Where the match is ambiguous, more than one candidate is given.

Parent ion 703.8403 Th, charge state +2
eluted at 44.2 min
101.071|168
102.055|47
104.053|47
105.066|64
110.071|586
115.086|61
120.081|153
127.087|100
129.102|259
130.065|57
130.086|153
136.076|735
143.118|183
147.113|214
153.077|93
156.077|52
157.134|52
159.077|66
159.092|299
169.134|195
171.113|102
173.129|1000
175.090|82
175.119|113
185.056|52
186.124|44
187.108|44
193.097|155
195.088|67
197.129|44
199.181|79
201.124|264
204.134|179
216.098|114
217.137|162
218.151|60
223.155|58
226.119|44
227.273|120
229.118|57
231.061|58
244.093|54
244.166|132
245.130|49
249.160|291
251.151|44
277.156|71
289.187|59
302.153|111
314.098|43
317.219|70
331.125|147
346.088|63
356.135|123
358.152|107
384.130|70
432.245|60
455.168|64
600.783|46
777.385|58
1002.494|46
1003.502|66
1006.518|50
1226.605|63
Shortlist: {"(carb)-HGYAFNELDLGK": "likely"}
Precursor neutral mass: 1405.666 Da
Identified fragments: 147.113 = y1, 204.134 = y2, 317.219 = y3, 432.245 = y4, 1006.518 = y9, 1226.605 = y11, 129.102 = y1-H2O, 130.086 = y1-NH3, 186.124 = y2-H2O, 187.108 = y2-NH3, 358.152 = b6-H2O^2+, 153.077 = a1, 102.055 = imm(E), 110.071 = imm(H), 120.081 = imm(F), 136.076 = imm(Y)

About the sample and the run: Digestion enzyme: trypsin. Fragmentation was carried out by HCD.